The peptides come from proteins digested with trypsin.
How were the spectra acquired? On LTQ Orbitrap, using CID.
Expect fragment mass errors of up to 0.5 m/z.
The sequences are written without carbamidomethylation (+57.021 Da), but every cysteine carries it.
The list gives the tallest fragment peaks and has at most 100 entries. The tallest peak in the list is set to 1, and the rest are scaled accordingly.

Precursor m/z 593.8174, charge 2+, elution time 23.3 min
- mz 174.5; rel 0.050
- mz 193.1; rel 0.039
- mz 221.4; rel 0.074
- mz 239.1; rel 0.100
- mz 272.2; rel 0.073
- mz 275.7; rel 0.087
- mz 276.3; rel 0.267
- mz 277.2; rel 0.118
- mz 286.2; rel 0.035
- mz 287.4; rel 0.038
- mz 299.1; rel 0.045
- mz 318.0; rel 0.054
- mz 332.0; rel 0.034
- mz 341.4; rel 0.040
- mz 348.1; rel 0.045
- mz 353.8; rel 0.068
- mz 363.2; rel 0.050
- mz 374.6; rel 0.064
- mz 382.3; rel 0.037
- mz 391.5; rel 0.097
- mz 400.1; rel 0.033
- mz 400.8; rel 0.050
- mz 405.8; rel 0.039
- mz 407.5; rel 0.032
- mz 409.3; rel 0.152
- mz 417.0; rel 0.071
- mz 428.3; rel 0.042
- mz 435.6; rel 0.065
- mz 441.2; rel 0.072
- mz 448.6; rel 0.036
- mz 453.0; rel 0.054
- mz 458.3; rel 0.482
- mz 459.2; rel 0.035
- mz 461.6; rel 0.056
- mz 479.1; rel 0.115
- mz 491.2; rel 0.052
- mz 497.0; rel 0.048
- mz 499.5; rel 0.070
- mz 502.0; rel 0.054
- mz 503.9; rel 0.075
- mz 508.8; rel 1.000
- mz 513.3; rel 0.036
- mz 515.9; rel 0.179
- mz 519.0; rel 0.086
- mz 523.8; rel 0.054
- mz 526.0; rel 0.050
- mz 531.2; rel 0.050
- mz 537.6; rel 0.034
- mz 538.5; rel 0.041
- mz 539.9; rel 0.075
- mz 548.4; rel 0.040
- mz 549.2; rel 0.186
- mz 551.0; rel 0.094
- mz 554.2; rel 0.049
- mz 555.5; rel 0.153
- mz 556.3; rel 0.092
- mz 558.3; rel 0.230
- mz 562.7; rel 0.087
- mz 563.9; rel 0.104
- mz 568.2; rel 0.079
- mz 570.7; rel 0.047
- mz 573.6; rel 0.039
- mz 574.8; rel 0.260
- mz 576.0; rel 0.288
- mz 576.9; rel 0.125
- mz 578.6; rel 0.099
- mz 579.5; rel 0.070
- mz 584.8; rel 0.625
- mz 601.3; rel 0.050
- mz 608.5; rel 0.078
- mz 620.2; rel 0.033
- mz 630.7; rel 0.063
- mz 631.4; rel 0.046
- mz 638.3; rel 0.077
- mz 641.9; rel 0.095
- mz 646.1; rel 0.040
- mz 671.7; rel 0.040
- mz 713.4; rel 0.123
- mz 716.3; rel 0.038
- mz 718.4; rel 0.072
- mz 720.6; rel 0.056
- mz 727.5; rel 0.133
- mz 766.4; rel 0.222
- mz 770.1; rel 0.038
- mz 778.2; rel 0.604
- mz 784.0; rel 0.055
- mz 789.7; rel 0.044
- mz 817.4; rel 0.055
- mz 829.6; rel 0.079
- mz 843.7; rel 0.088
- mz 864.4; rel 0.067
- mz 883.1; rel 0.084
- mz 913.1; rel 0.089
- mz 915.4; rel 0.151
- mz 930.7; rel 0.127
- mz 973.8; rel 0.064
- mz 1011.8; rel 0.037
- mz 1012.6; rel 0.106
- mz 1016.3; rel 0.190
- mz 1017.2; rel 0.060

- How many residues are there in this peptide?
  10 residues.

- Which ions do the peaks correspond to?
  m/z 631.4: y(5)
m/z 778.2: y(6)
m/z 915.4: y(7)
m/z 458.3: y(7)(2+)
m/z 1016.3: y(8)
m/z 508.8: y(8)(2+)
m/z 558.3: y(9)(2+)
m/z 272.2: b(3)
m/z 409.3: b(4)
m/z 1012.6: b(9)
m/z 400.1: y(3)-NH3
m/z 584.8: precursor-H2O(2+)
m/z 1017.2: y(8) M+1

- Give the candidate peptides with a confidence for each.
  AVTHFDVIER
Confidence: 0.99

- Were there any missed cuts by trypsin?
  No site was missed.

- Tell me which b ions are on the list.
  b3, b4 and b9.

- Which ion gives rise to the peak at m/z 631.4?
  That peak, m/z 631.4, is y(5): the last 5 residues (DVIER), charge 1+.

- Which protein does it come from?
  Pseudouridine synthase (C8U37_10890, A0A2T5IL43), residues 207 to 216.